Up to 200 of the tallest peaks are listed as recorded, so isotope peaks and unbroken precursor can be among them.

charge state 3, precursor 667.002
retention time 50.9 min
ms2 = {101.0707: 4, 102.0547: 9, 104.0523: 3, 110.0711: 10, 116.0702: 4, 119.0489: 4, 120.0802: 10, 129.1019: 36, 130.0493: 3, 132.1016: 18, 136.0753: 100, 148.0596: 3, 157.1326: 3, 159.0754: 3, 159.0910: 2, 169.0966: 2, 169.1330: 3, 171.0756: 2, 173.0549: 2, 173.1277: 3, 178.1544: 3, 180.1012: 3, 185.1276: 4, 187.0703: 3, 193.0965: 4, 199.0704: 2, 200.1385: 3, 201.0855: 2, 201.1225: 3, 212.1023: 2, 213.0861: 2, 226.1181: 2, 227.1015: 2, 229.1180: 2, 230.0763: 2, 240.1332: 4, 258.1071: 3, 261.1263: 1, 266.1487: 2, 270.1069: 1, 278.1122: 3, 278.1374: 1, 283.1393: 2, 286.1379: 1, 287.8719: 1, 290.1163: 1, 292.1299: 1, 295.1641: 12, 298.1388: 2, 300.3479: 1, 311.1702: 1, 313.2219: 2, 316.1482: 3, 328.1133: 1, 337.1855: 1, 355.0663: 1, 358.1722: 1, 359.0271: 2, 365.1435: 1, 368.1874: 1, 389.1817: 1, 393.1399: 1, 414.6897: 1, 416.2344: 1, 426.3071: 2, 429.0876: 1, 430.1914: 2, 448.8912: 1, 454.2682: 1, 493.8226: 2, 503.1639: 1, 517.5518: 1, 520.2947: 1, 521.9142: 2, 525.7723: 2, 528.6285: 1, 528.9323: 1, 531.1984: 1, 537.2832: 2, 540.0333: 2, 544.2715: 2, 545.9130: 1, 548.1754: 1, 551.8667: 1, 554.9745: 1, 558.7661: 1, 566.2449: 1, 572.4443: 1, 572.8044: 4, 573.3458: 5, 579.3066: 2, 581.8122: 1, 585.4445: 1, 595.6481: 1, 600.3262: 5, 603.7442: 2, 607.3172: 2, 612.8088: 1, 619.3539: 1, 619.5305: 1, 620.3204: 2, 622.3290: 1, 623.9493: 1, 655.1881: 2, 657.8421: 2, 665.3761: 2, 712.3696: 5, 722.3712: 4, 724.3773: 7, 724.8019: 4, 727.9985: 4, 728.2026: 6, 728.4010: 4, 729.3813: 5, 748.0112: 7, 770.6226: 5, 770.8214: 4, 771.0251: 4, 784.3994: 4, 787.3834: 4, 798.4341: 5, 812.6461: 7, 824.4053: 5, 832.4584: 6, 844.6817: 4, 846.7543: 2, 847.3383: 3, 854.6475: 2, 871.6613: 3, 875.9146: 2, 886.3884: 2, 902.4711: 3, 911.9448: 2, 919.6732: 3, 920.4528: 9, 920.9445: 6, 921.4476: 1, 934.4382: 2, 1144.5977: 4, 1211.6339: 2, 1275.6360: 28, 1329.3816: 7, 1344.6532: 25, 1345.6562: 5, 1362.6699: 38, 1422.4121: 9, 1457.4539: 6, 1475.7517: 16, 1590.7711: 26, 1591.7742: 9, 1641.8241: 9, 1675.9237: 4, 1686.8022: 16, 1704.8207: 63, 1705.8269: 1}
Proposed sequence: IAKIM(ox)KGEADAMSLDGGYL, 0.99
Modified residues: oxidation on M5 | Molecular formula: C86H143N21O29S2 | Monoisotopic mass: 1997.9802 Da | Explained intensity: 57% | Organism: Bos taurus | Stretches of unproven order: I1-A2, K6-D10
Assignments: 132.1016 y1, 295.1641 y2, 185.1276 b2, 313.2219 b3, 426.3071 b4, 573.3458 b5, 537.2832 b10^2, 1144.5977 b11, 572.8044 b11^2, 1275.6360 b12, 1362.6699 b13, 1475.7517 b14, 1590.7711 b15, 824.4053 b16^2, 1704.8207 b17, 934.4382 b18^2, 1211.6339 b12-CH4SO, 1344.6532 b13-H2O, 729.3813 b14-H2O^2, 787.3834 b15-NH3^2, 1686.8022 b17-H2O, 157.1326 a2, 159.0754 GE-CO internal, 173.0549 DG internal, 173.1277 SL-CO internal, 187.0703 GE internal, 200.1385 AK internal, 201.0855 EA internal, 201.1225 SL internal, 229.1180 LD internal, 230.0763 DGG internal, 258.1071 GEA internal, 261.1263 IM(ox) internal, 278.1122 GGY internal, 286.1379 LDG internal, 290.1163 AMS internal, 298.1388 SLD-H2O internal, 316.1482 SLD internal, 393.1399 DGGY internal, 102.0547 imm E, 104.0523 imm M, 136.0753 imm Y, 1345.6562 b13-H2O iso1, 1591.7742 b15 iso1, 1705.8269 b17 iso1

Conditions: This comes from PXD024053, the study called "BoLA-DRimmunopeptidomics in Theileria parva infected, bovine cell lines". Material from Bos taurus was analysed. These peptides were analyzed without prior protease digestion.